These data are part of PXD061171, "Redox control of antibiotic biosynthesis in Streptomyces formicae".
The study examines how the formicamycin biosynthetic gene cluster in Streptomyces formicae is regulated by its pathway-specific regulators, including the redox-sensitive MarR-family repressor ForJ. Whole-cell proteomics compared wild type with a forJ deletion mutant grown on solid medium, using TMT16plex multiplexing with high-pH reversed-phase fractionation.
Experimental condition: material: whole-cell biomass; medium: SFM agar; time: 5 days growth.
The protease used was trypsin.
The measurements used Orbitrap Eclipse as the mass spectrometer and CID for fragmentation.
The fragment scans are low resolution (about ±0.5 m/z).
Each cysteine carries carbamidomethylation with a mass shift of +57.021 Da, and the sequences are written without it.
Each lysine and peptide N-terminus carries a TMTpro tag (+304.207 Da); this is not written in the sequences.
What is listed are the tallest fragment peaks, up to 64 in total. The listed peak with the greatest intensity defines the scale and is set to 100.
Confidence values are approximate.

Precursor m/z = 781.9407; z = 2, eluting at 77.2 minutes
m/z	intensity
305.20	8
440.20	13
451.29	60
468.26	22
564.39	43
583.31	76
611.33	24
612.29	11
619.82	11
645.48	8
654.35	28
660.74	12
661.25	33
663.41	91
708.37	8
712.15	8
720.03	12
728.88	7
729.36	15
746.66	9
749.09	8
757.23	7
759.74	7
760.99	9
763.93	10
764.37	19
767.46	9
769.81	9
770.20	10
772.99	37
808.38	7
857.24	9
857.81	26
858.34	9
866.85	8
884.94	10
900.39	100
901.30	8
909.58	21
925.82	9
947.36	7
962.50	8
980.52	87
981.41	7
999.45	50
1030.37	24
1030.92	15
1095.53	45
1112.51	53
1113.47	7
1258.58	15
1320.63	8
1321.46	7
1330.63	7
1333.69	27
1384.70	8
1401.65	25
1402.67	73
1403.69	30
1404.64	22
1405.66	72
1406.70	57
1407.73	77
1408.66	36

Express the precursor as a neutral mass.
(m/z − 1.00728) × 2 = 1561.867 Da.

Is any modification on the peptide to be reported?
No, none.

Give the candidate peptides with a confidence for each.
1. YDAMDVLK | near certain

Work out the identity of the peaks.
{"440.20": "a1+", "451.29": "y1+", "468.26": "b1+", "564.39": "y2+", "583.31": "b2+", "645.48": "y3-H2O+", "654.35": "b3+", "663.41": "y3+", "772.99": "prec-H2O++", "900.39": "b5+", "901.30": "b5+ 13C", "909.58": "y5+", "962.50": "y6-H2O+", "980.52": "y6+", "999.45": "b6+", "1095.53": "y7+", "1112.51": "b7+", "1113.47": "b7+ 13C"}

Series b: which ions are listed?
b1, b2, b3, b5, b6 and b7.